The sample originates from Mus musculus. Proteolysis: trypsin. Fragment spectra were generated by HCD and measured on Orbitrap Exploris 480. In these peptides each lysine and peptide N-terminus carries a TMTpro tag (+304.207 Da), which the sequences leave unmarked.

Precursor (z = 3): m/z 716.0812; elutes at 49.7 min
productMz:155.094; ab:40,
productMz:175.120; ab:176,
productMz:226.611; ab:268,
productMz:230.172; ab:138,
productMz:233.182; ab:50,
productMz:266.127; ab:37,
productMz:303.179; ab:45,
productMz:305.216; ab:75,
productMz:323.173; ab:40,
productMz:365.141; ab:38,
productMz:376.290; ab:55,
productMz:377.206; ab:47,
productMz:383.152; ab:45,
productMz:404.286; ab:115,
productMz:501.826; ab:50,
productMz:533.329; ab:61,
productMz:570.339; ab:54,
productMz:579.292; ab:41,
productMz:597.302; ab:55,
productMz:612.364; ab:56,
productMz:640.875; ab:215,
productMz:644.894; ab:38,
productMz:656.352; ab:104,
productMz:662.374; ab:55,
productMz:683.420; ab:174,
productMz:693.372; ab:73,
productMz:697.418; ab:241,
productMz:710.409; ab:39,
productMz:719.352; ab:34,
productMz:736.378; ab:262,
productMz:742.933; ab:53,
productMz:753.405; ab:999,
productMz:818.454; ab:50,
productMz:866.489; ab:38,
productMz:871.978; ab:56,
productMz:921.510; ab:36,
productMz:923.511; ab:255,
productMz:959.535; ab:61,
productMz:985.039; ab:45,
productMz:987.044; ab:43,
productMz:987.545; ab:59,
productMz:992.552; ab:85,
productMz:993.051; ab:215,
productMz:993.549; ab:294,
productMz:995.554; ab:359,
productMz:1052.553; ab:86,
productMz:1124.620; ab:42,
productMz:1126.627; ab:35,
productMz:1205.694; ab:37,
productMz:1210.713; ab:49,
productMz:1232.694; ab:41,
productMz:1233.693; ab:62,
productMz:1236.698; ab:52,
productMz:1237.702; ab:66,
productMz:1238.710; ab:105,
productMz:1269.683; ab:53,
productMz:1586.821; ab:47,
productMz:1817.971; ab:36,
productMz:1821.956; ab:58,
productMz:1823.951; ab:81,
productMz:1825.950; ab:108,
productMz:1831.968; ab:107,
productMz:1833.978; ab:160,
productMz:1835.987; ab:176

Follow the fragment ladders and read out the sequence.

From precursor m/z 716.0812 and charge 3+, the neutral mass comes to 2145.222 Da.

Take water plus a proton (19.018) as the start and read the y series from the C-terminus:
y1 175.120: +156.102 = R
y2 303.179: +128.059 = Q
y? 656.352: +353.173 = a gap, left open
y? 753.405: +97.053 = P
y? 866.489: +113.084 = L/I
y? 923.511: +57.022 = G
y? 1052.553: +129.042 = E
MH+ minus the last y ion: 1093.68 = a gap, left open

b ladder (N-terminus first), start = proton (1.007):
b1 404.286: +403.279 = V with the terminal +304.21
b2 533.329: +129.043 = E
b3 662.374: +129.045 = E

From b 662.374, y 1052.553 and the neutral mass: 432.31 = K(+304.21)

So far the sequence reads VEEKEGLP<353.173>QR, with masses in place of the unread parts. I and L are not distinguished.

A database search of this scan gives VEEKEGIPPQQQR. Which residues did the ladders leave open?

PQQ accounts for the 353.173 gap (calc. 353.170).
Whole peptide: calculated 2145.204 Da, measured 2145.222.

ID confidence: 99%
Annotation: 175.120 (y1); 303.179 (y2); 305.216 (cleaved tag); 323.173 (internal-PPQ); 376.290 (a1); 377.206 (y6²⁺); 404.286 (b1); 533.329 (b2); 579.292 (internal-PPQQQ); 612.364 (b5²⁺); 640.875 (b6²⁺); 656.352 (y5); 662.374 (b3); 697.418 (b7²⁺); 710.409 (p-NH3³⁺); 736.378 (y6-NH3); 742.933 (y10²⁺); 753.405 (y6); 866.489 (y7); 871.978 (y12²⁺); 923.511 (y8); 1052.553 (y9)